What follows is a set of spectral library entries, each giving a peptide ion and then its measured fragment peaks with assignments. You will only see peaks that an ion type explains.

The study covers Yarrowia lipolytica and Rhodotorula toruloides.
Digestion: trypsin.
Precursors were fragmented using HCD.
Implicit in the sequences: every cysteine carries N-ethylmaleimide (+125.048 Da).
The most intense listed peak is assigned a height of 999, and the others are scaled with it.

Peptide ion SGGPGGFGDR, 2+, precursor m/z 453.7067
117.0655 42 "a(2)"
120.0804 23 "Imm-F"
127.0856 105 "int(GP-28)"
145.0601 70 "b(2)"
155.0807 100 "int(GP)"
175.1182 103 "y(1)"
202.0813 43 "b(3)"
212.1032 50 "int(GGP)"
269.1234 44 "int(GGPG)"
338.1463 22 "b(5)-18"
347.1665 86 "y(3)"
353.1693 999 "y(7)^2"
356.1573 27 "b(5)"
372.6751 49 "y(8)-18^2"
381.6799 300 "y(8)^2"
395.1654 22 "b(6)-18"
444.6983 50 "parent-18^2"
494.2362 126 "y(4)"
551.2585 223 "y(5)"
608.2801 501 "y(6)"
705.3323 176 "y(7)"
762.3547 87 "y(8)"
819.3715 39 "y(9)"
Posterior probability: 0.99

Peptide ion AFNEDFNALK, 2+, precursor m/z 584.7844
120.0805 540 "Imm-F"
129.1021 58 "y(1)-18"
130.0862 38 "y(1)-17"
147.1124 119 "y(1)"
191.1179 824 "a(2)"
216.0975 50 "int(NE-28)"
219.1133 257 "b(2)"
226.0833 33 "int(NE-18)"
244.0928 65 "int(NE)"
260.1963 49 "y(2)"
262.1190 82 "int(FN)"
331.2315 50 "y(3)"
333.1583 72 "b(3)"
359.1204 29 "int(NED)"
445.2795 50 "y(4)"
475.7338 67 "y(8)^2"
540.7546 25 "y(9)-17^2"
549.2667 75 "y(9)^2"
592.3449 179 "y(5)"
707.3735 371 "y(6)"
836.4171 345 "y(7)"
932.4537 39 "y(8)-18"
933.4327 200 "y(8)-17"
950.4583 999 "y(8)"
Posterior probability: 0.99

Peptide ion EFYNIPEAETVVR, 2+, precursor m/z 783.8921
120.0795 12 "Imm-F"
136.0745 81 "Imm-Y"
249.1224 61 "a(2)"
277.1172 62 "b(2)"
278.1123 113 "int(YN)"
422.1658 25 "b(3)-18"
440.1813 34 "b(3)"
526.2258 21 "a(4)"
536.2117 20 "b(4)-18"
554.2231 65 "b(4)"
639.3160 23 "a(5)"
649.2960 43 "b(5)-18"
650.2856 23 "b(5)-17"
667.3054 52 "b(5)"
674.3829 48 "y(6)"
803.4153 21 "y(7)"
900.4767 999 "y(8)"
1013.5542 58 "y(9)"
1127.6012 121 "y(10)"
1290.6703 43 "y(11)"
Posterior probability: 0.99